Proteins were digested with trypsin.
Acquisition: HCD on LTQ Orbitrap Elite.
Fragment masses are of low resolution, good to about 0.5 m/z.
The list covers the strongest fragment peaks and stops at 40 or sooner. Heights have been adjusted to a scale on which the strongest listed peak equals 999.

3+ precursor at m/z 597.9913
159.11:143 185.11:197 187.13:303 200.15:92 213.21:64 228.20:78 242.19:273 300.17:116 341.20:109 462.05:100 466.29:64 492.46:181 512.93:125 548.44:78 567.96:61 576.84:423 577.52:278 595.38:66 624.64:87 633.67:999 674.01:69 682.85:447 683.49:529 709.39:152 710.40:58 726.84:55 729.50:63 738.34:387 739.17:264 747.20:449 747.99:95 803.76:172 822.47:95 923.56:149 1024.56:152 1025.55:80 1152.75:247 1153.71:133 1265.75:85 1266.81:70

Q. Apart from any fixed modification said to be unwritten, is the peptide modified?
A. No, none.

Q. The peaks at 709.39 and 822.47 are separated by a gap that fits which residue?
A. The gap amounts to 113.08; the matching residue is leucine or isoleucine (L/I) at residue mass 113.08.

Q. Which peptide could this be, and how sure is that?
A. GEIQVIGATTLNEYRK (99%)

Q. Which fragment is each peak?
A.
- 466.29: y3
- 595.38: y4
- 709.39: y5
- 822.47: y6
- 923.56: y7
- 1024.56: y8
- 512.93: y8++
- 548.44: y9++
- 1152.75: y10
- 576.84: y10++
- 1265.75: y11
- 633.67: y11++
- 682.85: y12++
- 747.20: y13++
- 803.76: y14++
- 187.13: b2
- 300.17: b3
- 567.96: y10-H2O++
- 674.01: y12-H2O++
- 159.11: a2
- 710.40: y5 M+1
- 1025.55: y8 M+1
- 1153.71: y10 M+1
- 1266.81: y11 M+1

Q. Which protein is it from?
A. ATPase AAA-2 domain protein (Ccel_0327, B8I5P7, Ruminiclostridium cellulolyticum), residues 309 to 324; it is shared, with other genes numbering 1.

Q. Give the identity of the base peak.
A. That's y11++ at m/z 633.67, in other words the last 11 residues (IGATTLNEYRK), charge 2+.

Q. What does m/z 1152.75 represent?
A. The ion y10 gives the peak at m/z 1152.75; it corresponds to the last 10 residues (GATTLNEYRK), charge 1+.